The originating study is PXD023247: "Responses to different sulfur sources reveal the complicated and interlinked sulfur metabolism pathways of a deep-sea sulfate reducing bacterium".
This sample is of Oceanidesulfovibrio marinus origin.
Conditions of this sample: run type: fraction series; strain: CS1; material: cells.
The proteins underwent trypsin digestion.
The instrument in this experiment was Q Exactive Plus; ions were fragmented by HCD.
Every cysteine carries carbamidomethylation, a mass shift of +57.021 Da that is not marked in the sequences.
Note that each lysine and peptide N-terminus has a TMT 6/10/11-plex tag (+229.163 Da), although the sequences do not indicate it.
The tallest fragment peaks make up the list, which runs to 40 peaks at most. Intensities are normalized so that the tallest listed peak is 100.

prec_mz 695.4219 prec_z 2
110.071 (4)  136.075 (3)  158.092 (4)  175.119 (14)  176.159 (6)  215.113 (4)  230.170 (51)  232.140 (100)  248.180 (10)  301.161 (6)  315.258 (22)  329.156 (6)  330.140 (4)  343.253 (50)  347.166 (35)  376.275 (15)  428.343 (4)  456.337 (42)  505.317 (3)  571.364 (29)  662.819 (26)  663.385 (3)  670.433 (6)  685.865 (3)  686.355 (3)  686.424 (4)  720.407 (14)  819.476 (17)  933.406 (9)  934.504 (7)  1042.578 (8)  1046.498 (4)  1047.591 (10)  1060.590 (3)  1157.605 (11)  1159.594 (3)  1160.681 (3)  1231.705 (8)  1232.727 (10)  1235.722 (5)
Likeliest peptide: ILDVGGTEK, 0.99
Modifications: only the fixed ones; Molecular formula: C56[13C]8H110N12[15N]2O19; Theoretical neutral mass: 1388.8281 Da; Backbone bonds with an ion: 7 of 8; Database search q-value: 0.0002; Protein match: Class I SAM-dependent methyltransferase (DQK91_10300, A0A6P1ZJ54); Protein positions: 44-52; Organism: Oceanidesulfovibrio marinus; Neutral mass: 1388.829 Da
Fragment annotation: 230.170 is tag ion | 315.258 is a1 | 343.253 is b1 | 376.275 is y1 | 428.343 is a2 | 456.337 is b2 | 505.317 is y2 | 571.364 is b3 | 663.385 is y4 | 670.433 is b4 | 720.407 is y5 | 819.476 is y6 | 934.504 is y7 | 1047.591 is y8